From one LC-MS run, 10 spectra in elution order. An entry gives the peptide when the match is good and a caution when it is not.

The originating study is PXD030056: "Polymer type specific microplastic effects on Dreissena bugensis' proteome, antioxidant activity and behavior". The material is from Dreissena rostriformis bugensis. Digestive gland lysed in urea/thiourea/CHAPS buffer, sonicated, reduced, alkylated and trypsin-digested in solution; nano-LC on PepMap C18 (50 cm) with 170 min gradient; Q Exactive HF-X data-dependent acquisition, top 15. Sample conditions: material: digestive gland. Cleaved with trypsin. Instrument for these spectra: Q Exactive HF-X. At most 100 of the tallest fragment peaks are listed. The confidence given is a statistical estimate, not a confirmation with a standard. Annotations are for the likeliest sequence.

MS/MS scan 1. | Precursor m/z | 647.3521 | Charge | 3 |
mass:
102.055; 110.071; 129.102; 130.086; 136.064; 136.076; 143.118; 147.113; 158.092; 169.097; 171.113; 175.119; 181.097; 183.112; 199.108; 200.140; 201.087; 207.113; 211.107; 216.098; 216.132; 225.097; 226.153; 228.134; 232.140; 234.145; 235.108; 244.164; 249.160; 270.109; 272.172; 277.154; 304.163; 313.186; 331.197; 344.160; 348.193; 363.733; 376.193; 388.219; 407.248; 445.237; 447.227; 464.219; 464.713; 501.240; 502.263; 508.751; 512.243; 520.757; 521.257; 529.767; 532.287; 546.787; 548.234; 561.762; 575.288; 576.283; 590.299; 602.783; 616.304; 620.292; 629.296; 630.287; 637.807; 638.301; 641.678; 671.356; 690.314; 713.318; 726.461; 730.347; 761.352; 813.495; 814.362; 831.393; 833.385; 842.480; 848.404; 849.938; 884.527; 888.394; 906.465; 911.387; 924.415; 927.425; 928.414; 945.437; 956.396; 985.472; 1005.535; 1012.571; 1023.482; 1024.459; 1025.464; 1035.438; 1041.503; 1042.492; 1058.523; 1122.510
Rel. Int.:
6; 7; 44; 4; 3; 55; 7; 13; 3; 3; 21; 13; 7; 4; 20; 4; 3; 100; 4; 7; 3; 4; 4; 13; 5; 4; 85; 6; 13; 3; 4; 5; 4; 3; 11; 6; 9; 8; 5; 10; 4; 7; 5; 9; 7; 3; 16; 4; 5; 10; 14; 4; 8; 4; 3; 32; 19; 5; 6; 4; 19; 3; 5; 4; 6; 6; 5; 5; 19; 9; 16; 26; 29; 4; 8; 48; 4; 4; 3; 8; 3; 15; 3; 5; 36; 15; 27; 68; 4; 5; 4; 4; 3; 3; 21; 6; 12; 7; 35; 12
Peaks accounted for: none made
Sequence: unidentified

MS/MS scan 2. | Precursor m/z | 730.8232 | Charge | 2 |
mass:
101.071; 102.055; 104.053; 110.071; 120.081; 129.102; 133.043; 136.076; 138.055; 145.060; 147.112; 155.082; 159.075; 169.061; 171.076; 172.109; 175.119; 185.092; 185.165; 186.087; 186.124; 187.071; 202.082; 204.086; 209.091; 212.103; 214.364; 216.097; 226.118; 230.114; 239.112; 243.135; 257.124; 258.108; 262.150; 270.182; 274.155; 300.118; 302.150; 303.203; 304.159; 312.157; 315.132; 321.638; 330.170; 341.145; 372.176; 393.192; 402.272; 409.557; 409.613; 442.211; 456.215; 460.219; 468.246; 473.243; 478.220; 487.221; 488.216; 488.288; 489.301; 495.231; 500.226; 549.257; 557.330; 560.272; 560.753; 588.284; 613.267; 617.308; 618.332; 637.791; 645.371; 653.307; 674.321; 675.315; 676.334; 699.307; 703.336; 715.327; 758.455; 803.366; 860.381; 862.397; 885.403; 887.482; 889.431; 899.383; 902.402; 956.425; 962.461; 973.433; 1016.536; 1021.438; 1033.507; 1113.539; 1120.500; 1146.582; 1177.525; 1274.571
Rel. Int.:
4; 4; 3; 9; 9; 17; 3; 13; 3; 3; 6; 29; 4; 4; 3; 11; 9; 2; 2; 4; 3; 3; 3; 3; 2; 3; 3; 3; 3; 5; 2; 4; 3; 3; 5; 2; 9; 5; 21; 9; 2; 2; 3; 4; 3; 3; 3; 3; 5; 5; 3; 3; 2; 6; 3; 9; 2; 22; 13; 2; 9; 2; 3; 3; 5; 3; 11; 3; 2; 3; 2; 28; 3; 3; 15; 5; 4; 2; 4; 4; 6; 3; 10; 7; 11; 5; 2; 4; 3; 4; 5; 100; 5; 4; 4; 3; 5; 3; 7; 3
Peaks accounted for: imm Q = 101.071; imm E = 102.055; imm F = 120.081; GS internal = 145.060; PG internal = 155.082; a2+ = 159.075; b2-H2O+ = 169.061; P(ox)G internal = 171.076; y1+ = 175.119; GQ internal = 186.087; b2+ = 187.071; GGS internal = 202.082; GSP(ox) internal = 258.108; P(ox)GE internal = 300.118; PGF internal = 302.150; GGSP(ox) internal = 315.132; b4+ = 341.145; y4-NH3+ = 456.215; a5+ = 460.219; y4+ = 473.243; y10-H2O++ = 478.220; y10++ = 487.221; b5+ = 488.216; y5+ = 560.272; y11++ = 560.753; y6+ = 617.308; y13++ = 637.791; y7+ = 674.321; y8+ = 803.366; y9+ = 860.381; y10+ = 973.433; y11+ = 1120.500; y12+ = 1177.525; y13+ = 1274.571
Sequence: GEPGFP(ox)GEGGSP(ox)GQR, 75%

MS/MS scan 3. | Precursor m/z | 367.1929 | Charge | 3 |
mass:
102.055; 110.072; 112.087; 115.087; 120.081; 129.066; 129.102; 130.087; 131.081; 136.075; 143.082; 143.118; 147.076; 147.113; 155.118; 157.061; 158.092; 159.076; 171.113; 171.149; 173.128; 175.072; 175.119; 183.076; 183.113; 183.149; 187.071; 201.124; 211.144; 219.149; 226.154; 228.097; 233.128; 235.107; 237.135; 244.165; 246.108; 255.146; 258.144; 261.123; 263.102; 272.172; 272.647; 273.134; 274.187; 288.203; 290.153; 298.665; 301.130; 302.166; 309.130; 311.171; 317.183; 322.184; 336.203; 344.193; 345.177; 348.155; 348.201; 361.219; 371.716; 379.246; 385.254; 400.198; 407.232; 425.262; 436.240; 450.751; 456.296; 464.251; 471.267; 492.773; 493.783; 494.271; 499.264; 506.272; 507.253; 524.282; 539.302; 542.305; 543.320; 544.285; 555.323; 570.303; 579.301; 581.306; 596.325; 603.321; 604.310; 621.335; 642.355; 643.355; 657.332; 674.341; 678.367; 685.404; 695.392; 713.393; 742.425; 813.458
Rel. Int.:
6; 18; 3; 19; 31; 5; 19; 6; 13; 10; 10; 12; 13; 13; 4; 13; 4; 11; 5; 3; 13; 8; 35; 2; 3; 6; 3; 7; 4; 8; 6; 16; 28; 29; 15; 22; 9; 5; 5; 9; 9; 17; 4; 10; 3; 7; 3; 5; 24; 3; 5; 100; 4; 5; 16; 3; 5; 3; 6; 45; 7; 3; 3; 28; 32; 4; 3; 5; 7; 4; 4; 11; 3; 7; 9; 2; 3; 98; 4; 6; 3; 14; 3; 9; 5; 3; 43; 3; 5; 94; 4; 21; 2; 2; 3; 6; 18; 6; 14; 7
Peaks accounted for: imm H = 110.072; imm R-NH3 = 112.087; a2+ = 115.087; imm F = 120.081; b2+ = 143.082; y1-NH3+ = 158.092; y1+ = 175.119; y2+ = 288.203; y5-NH3++ = 290.153; y5++ = 298.665; y6++ = 348.201; y3+ = 425.262; y4+ = 539.302; y5-NH3+ = 579.301; y5+ = 596.325; y6-NH3+ = 678.367; y6+ = 695.392
Sequence: AADFVGNHIR, 98%
PTMs: none | Precursor mass error: -0.2 ppm | Matched intensity: 18% | Backbone bonds with an ion: 7 of 9 | Cleavage: one end was not made by the enzyme

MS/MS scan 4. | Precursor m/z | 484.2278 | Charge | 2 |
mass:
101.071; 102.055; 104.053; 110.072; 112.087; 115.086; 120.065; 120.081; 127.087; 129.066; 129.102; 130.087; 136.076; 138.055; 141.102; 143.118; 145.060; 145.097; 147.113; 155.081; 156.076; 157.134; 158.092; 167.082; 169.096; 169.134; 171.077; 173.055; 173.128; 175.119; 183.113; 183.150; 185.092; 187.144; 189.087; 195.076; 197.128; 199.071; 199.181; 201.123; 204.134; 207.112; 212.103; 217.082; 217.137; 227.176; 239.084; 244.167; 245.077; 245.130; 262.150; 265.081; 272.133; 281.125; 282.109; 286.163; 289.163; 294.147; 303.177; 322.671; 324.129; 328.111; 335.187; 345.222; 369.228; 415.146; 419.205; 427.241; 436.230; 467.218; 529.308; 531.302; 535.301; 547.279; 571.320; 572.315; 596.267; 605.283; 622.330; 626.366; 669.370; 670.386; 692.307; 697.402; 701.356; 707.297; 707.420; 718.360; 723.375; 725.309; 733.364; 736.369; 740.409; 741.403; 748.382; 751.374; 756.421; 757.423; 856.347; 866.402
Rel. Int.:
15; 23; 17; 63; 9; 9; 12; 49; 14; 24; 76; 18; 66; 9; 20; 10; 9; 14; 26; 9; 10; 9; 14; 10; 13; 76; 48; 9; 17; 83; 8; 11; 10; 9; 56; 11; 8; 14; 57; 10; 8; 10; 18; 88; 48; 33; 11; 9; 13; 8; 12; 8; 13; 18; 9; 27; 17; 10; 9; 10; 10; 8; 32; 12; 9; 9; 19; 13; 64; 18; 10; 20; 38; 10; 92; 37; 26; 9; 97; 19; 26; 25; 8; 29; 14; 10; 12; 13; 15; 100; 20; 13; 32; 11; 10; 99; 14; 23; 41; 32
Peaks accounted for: imm E = 102.055; imm R-NH3 = 112.087; imm F = 120.081; y1-NH3+ = 158.092; y1+ = 175.119; a2+ = 189.087; b2-H2O+ = 199.071; b2+ = 217.082; y2-NH3+ = 272.133; y2+ = 289.163; b3-H2O+ = 328.111; b4-H2O+ = 415.146; y3-NH3+ = 419.205; y3+ = 436.230; y4+ = 535.301; y5+ = 622.330; y6-H2O+ = 733.364; y6+ = 751.374; y7+ = 866.402
Sequence: TDESVFNR, 99%
PTMs: none | Precursor mass error: +0.4 ppm | Matched intensity: 31% | Backbone bonds with an ion: 7 of 7 | Cleavage: one end was not made by the enzyme

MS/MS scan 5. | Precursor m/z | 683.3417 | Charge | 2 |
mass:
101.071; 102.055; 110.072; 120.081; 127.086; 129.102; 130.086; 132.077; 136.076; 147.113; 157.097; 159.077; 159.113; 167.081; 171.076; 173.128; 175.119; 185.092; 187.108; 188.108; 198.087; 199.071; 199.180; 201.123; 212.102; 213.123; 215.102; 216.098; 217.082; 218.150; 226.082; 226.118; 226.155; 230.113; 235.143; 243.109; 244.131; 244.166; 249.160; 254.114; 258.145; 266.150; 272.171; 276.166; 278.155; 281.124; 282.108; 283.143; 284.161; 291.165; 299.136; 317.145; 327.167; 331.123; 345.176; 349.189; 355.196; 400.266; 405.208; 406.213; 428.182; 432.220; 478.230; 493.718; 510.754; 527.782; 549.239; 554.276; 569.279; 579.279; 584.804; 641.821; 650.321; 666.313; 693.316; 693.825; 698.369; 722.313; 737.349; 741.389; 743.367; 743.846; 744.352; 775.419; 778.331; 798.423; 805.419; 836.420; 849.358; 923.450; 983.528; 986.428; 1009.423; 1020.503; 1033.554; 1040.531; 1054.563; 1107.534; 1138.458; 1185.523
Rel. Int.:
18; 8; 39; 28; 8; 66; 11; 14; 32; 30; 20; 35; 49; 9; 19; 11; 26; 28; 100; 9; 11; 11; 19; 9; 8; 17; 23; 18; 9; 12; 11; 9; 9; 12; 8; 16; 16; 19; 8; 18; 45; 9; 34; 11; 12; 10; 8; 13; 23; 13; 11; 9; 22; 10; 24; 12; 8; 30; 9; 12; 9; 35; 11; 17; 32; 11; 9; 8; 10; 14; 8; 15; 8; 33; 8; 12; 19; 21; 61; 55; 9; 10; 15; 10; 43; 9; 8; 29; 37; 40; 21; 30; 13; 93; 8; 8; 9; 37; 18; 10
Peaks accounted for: imm E = 102.055; y1-H2O+ = 129.102; y1-NH3+ = 130.086; y1+ = 147.113; b2+ = 159.077; GVS-H2O internal = 226.118; GVS internal = 244.131; b3+ = 258.145; VSP-H2O internal = 266.150; VSP internal = 284.161; b4-H2O+ = 327.167; b4+ = 345.176; PSVA internal = 355.196; y10++ = 510.754; y11++ = 554.276; y6+ = 666.313; y7+ = 737.349; y8+ = 836.420; y9+ = 923.450; y10+ = 1020.503; y11+ = 1107.534
Sequence: TGVSPSVATAEAM(ox)K via the M+1 peak, 98%
PTMs: oxidation on M13 | Matched intensity: 32% | Backbone bonds with an ion: 8 of 13

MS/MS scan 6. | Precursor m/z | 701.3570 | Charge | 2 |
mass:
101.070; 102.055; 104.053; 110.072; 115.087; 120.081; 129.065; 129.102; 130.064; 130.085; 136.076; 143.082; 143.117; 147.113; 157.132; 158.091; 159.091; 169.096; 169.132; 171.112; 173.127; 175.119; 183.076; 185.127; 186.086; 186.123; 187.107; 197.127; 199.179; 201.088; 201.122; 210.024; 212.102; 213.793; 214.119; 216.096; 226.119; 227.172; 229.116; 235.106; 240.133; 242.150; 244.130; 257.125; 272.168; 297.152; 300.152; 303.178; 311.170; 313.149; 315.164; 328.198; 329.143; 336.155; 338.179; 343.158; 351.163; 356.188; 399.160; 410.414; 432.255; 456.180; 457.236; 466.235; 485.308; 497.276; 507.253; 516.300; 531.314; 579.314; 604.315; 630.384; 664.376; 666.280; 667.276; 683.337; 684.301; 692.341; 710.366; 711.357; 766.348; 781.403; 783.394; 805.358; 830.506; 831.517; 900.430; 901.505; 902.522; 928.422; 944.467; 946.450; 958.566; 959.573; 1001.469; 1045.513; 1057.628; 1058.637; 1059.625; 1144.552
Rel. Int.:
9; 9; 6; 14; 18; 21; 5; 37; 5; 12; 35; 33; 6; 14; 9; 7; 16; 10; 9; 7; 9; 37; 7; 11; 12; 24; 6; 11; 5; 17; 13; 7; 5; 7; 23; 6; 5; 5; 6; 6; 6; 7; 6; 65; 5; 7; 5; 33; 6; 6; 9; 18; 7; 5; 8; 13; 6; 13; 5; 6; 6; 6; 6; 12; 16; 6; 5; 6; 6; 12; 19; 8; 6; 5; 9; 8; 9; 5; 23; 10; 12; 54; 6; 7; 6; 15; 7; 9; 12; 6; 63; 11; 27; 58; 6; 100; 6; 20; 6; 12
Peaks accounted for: imm Q = 101.070; imm M = 104.053; a2+ = 115.087; imm Y = 136.076; b2+ = 143.082; y1-NH3+ = 158.091; y1+ = 175.119; b3+ = 257.125; NVT internal = 315.164; TYA internal = 336.155; y2+ = 338.179; b5+ = 457.236; p-NH3++ = 692.341; y5+ = 710.366; y6+ = 781.403; b8-NH3+ = 805.358; y7+ = 944.467; y8+ = 1045.513
Sequence: AANVTYAMLQYR via the M+1 peak, 99%
PTMs: none | Matched intensity: 36% | Backbone bonds with an ion: 8 of 11

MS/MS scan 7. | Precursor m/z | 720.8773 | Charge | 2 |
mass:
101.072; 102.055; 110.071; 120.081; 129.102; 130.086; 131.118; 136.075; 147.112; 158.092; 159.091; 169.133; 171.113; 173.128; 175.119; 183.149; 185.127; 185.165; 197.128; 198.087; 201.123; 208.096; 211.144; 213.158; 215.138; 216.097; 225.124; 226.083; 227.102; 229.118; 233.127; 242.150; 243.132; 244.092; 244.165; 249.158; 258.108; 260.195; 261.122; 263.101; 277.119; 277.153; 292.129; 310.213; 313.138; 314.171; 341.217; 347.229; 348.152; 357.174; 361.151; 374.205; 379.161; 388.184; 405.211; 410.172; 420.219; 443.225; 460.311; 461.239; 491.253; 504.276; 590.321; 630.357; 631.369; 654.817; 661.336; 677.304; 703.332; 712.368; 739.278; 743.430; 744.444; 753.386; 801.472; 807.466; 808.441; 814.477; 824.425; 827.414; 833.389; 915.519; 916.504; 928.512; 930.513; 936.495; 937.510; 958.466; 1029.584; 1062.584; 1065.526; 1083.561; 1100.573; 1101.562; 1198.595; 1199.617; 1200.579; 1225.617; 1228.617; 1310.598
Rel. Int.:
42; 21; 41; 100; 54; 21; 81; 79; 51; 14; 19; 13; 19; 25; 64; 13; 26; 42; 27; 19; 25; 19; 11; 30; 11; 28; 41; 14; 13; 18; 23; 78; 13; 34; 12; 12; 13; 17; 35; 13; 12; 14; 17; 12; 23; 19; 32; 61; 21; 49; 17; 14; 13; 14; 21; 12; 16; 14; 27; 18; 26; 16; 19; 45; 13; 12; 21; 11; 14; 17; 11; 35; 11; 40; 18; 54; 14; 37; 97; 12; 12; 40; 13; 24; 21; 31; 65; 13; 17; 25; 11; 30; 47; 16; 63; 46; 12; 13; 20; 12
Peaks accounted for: imm Q = 101.072; imm E = 102.055; imm F = 120.081; y1-H2O+ = 129.102; y1-NH3+ = 130.086; imm Y = 136.075; y1+ = 147.112; b2-NH3+ = 225.124; b2+ = 242.150; y2+ = 260.195; y3+ = 347.229; SPY internal = 348.152; b3+ = 357.174; PYI internal = 374.205; y4+ = 460.311; SPYI internal = 461.239; y11-H2O++ = 654.817; y7+ = 807.466; y8+ = 936.495; y9+ = 1083.561; y10+ = 1198.595
Sequence: LQDFESPYISLK via the M+1 peak, 99%
PTMs: none | Matched intensity: 33% | Backbone bonds with an ion: 8 of 11

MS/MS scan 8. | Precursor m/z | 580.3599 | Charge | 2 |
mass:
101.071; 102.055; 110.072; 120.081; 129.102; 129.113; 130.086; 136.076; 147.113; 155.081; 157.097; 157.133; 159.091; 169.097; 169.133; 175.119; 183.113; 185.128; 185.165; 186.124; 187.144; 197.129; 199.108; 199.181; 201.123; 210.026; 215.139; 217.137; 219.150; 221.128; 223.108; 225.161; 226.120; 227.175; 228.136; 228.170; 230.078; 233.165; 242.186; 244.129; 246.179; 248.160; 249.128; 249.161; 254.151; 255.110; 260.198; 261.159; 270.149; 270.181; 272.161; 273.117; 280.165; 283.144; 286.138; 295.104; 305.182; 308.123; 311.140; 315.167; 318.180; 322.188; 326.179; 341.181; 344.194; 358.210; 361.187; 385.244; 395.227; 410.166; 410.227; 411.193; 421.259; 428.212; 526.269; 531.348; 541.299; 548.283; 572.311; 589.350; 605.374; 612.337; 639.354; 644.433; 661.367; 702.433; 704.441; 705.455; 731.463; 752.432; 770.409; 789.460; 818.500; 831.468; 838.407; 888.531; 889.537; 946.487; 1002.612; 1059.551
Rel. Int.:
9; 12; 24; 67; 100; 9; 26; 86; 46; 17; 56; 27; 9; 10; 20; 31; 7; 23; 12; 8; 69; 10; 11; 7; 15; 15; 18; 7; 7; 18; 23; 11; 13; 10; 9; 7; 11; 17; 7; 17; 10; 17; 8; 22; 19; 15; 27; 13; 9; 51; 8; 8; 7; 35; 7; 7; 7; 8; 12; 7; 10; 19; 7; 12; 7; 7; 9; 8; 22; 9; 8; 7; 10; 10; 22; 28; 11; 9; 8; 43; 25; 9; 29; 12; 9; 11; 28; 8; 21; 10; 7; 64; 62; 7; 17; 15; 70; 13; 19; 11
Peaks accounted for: a2+ = 129.102; y1-NH3+ = 130.086; y1+ = 147.113; b2+ = 157.097; a3+ = 242.186; IAS-H2O internal = 254.151; y2+ = 260.198; b3+ = 270.181; IAS internal = 272.161; LGTI internal = 385.244; y5+ = 531.348; y6+ = 644.433; y7+ = 731.463; y8+ = 818.500; y9+ = 889.537; y10+ = 1002.612
Sequence: GVIASSLGTILK via the M+1 peak, 99%
PTMs: none | Matched intensity: 29% | Backbone bonds with an ion: 8 of 11

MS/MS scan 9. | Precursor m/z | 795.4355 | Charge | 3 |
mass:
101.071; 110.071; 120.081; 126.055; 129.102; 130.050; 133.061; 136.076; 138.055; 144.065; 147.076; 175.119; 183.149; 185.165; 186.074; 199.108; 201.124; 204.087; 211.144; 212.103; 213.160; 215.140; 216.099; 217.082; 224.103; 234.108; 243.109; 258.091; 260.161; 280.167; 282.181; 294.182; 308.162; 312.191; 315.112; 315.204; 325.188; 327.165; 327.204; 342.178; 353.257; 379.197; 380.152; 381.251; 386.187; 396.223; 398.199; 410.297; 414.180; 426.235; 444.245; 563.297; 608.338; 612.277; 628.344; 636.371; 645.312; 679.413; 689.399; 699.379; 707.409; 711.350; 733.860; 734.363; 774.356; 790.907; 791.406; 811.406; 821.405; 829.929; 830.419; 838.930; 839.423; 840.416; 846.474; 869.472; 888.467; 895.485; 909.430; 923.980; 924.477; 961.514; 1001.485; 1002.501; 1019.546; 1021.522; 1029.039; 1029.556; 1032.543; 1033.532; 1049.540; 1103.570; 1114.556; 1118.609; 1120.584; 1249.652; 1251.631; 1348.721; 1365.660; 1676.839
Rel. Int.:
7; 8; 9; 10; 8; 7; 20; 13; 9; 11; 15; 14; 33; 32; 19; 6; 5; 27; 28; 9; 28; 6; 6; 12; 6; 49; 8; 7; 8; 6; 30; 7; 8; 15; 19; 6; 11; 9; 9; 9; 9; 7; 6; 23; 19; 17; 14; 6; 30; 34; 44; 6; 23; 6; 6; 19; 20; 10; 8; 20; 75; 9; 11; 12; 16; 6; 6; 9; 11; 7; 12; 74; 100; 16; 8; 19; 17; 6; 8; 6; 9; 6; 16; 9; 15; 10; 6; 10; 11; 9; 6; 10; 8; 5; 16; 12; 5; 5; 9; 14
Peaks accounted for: imm Q = 101.071; imm H = 110.071; y1+ = 175.119; a2+ = 185.165; GPG internal = 212.103; b2+ = 213.160; TGG internal = 216.099; PLA internal = 282.181; PLT-H2O internal = 294.182; PLT internal = 312.191; NPL internal = 325.188; b3+ = 327.204; PLAV internal = 381.251; NPLA internal = 396.223; PGMQ internal = 414.180; PLTGG internal = 426.235; PLTGGH internal = 563.297; y6+ = 645.312; y14++ = 733.860; y14++ 13C = 734.363; y7+ = 774.356; y16-H2O++ = 829.929; y16-NH3++ = 830.419; y16++ = 838.930; y17++ = 888.467; y18++ = 923.980; y18++ 13C = 924.477; y9+ = 1001.485; y20++ = 1029.039; b21-NH3++ = 1032.543; y10+ = 1114.556; y11+ = 1251.631; y13+ = 1365.660; y16+ = 1676.839
Sequence: LVNPLAVPLTGGHLNIEGPGMQR via the M+1 peak, 99%
PTMs: none | Matched intensity: 36% | Backbone bonds with an ion: 13 of 22

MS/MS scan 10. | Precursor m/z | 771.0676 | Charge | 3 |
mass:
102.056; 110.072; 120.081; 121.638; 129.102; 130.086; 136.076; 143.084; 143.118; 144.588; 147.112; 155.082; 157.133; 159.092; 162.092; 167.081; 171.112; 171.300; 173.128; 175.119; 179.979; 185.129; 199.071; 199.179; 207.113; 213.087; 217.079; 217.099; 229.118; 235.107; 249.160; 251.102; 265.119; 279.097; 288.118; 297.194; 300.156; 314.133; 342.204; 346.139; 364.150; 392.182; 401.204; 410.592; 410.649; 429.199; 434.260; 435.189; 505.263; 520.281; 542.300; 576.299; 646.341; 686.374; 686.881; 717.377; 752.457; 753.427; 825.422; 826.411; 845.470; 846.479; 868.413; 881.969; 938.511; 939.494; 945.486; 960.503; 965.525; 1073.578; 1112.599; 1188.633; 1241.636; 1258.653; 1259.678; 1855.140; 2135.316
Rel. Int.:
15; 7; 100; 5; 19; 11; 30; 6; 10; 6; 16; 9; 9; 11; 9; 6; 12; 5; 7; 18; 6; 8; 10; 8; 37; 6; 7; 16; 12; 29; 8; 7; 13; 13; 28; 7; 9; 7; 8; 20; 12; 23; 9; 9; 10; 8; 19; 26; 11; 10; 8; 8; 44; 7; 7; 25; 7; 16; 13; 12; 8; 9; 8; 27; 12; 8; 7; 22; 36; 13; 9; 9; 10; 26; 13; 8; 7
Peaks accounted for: imm E = 102.056; imm F = 120.081; y1-H2O+ = 129.102; y1-NH3+ = 130.086; imm Y = 136.076; y1+ = 147.112; AI-CO internal = 157.133; AI internal = 185.129; a2+ = 207.113; PD internal = 213.087; b2-H2O+ = 217.099; ID internal = 229.118; b2+ = 235.107; DY-CO internal = 251.102; DY internal = 279.097; SEA internal = 288.118; KAP internal = 297.194; PDT internal = 314.133; IID internal = 342.204; b3-H2O+ = 346.139; b3+ = 364.150; IDY internal = 392.182; SEAI internal = 401.204; y4+ = 434.260; b4+ = 435.189; IIDY internal = 505.263; y6+ = 646.341; y13++ = 686.374; y13++ 13C = 686.881; y7+ = 717.377; y15++ = 825.422; y8+ = 845.470; y8+ 13C = 846.479; y16++ = 881.969; y17++ = 938.511; y9+ = 960.503; y18-NH3++ = 965.525; y10+ = 1073.578; y12-NH3+ = 1241.636; y12+ = 1258.653
Sequence: FSEAIIDYIANIDKAPDTSVK via the M+1 peak, 99%
PTMs: none | Matched intensity: 70% | Backbone bonds with an ion: 14 of 20